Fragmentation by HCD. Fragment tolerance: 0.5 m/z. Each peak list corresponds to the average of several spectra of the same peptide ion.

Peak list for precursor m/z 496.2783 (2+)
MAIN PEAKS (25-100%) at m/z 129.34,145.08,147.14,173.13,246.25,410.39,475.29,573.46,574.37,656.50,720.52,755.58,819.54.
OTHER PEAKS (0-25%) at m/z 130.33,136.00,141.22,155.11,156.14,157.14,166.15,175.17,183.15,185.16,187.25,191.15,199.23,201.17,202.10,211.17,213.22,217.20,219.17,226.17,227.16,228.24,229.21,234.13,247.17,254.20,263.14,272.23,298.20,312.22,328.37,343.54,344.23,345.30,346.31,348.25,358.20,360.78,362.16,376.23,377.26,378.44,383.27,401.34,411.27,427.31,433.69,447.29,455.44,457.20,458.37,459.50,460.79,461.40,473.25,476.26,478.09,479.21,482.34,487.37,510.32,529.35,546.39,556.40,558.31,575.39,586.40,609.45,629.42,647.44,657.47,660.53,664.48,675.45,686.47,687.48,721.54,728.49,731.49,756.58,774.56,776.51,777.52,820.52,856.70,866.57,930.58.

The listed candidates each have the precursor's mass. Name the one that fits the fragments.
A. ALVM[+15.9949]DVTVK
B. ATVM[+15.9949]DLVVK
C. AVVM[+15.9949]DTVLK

Option B, ATVM[+15.9949]DLVVK.

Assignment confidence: high, 99%
Interpreted peaks:
ion	m/z
y6	720.52
b2	173.13
y7	819.54
a2	145.08
y5	573.46
y1	147.14
y2	246.25
y7 2+	410.39
y6 iso1	721.54
y4	458.37
b3-H2O	254.20
y3	345.30
b2-H2O	155.11
y7 iso1	820.52
b6-H2O	629.42
y2-NH3	229.21
y4 iso1	459.50
b7-H2O	728.49
y5-NH3	556.40
b6	647.44
b3	272.23